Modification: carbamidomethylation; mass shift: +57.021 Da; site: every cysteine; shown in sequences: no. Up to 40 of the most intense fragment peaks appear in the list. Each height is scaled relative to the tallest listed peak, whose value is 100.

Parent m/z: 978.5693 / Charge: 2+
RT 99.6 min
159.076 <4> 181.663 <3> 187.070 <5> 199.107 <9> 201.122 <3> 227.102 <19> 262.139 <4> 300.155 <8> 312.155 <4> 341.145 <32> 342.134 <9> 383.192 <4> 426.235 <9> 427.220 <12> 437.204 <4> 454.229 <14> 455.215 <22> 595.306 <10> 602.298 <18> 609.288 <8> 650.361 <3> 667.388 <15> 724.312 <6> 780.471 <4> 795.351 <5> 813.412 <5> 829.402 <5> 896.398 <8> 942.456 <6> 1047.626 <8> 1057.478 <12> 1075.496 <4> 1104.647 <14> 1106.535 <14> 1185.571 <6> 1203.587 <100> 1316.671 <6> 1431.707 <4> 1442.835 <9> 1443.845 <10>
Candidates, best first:
#1 AIDLTPAAVGPAVIPPANLR [fairly high]
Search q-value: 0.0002; From protein: Propanal dehydrogenase (CoA-propanoylating) (hsaG, P9WQH3); Organism: Mycobacterium tuberculosis; Precursor neutral mass: 1955.124 Da; Order not shown by the fragments: A1-D3, L4-T5, P6-V9, P11-V13, P15-R20
Ion assignments: 300.155 (b3) | 650.361 (y6-NH3) | 667.388 (y6) | 780.471 (y7) | 1047.626 (y10) | 1104.647 (y11) | 1442.835 (y15) | 1443.845 (y15 M+1)
Likely interfering peptide: DAIPENLPPLTADFAEDK [z=2] - 187.070 (b2) | 262.139 (y2) | 609.288 (y5) | 724.312 (y6) | 795.351 (y7) | 896.398 (y8) | 1106.535 (y10) | 1203.587 (y11) | 1316.671 (y12)

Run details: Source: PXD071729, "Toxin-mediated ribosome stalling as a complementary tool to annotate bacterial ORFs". The sample was taken from Mycobacterium tuberculosis H37Rv. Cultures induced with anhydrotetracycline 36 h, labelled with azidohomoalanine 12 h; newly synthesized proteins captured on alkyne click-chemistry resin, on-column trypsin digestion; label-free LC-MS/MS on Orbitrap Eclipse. The protein sample was treated with trypsin for digestion. Data acquired on Orbitrap Eclipse.